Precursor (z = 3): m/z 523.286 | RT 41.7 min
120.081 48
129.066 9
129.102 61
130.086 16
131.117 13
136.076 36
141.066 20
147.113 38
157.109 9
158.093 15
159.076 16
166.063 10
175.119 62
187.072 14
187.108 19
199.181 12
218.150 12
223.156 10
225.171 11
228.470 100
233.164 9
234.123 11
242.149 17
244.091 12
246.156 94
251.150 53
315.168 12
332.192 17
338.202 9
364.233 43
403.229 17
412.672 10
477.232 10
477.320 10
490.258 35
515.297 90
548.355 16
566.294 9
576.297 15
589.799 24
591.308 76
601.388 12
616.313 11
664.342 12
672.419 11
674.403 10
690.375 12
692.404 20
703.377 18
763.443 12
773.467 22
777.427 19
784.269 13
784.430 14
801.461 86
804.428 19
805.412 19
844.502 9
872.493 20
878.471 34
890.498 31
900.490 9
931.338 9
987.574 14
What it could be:
  LHILASGADVTSANAK - 99%
Modified residues: none
Chemical formula: C67H114N20O23
Theoretical neutral mass: 1566.8366 Da
Share of listed intensity explained: 34%
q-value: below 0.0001
Protein: Bromodomain adjacent to zinc finger domain protein 1A (BAZ1A, Q9NRL2)
Taxon: Homo sapiens
Labelled peaks: 591.308 y6 | 129.102 y1-H2O | 251.150 b2 | 364.233 b3 | 147.113 y1 | 490.258 y5 | 878.471 b9 | 692.404 b7 | 805.412 y8 | 403.229 y4 | 332.192 y3 | 130.086 y1-NH3 | 548.355 b5 | 690.375 y7 | 218.150 y2 | 763.443 b8 | 244.091 internal GAD | 315.168 y3-NH3 | 223.156 a2 | 477.320 b4 | 674.403 b7-H2O
Likely also present: RLLAFAEAR, charge 2, m/z 523.81; its peaks: 175.119 y1 | 246.156 y2 | 664.342 y6 | 672.419 b6 | 777.427 y7 | 801.461 b7 | 872.493 b8

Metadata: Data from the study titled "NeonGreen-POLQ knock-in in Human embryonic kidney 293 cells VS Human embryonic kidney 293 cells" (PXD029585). Sample organism: Homo sapiens. Sample conditions: strain: HEK-293T; material: nuclear extract; extract: mNeonGreen-Trap immunoprecipitation. Enzyme: trypsin. Instrument = Orbitrap Exploris 480; fragmentation = HCD.